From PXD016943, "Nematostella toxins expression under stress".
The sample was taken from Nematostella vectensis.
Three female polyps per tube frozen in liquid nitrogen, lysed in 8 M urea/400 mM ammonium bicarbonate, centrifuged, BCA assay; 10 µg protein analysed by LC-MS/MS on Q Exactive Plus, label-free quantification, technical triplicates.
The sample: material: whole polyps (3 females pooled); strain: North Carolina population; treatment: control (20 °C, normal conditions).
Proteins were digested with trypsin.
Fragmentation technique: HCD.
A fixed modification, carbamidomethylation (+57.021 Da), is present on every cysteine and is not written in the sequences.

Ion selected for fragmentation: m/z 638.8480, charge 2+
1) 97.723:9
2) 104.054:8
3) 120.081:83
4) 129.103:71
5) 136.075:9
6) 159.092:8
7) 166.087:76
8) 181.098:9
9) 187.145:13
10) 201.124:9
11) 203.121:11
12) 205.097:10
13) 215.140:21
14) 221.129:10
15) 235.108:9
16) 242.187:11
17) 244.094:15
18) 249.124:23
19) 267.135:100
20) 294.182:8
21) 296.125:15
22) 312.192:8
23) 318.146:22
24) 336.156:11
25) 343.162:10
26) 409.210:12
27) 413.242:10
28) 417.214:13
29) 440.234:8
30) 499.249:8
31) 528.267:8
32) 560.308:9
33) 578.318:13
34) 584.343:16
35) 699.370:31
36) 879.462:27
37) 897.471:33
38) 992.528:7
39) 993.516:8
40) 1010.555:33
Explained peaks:
166.09,y1 +F
267.14,y2 +T
578.32,y5 +PTL
242.19,b2 +IK
584.34,b5 +NEV
699.37,b6 +D
897.47,b8 +PT
1010.56,b9 +L
249.12,y2-H2O
560.31,y5-H2O
879.46,b8-H2O
440.23,b8-H2O²⁺
187.15,int(TL-CO)
215.14,int(TL)
244.09,int(NE)
294.18,int(PTL-H2O)
312.19,int(PTL)
343.16,int(NEV)
413.24,int(PTLT)
120.08,immonium F
Leading candidate: IKNEVDPTLTF
How sure: 99%
Also possible: none
Monoisotopic mass: 1275.6711 Da
Explained intensity: 67%
Bond coverage: 6 of 10
Precursor neutral mass: 1275.681 Da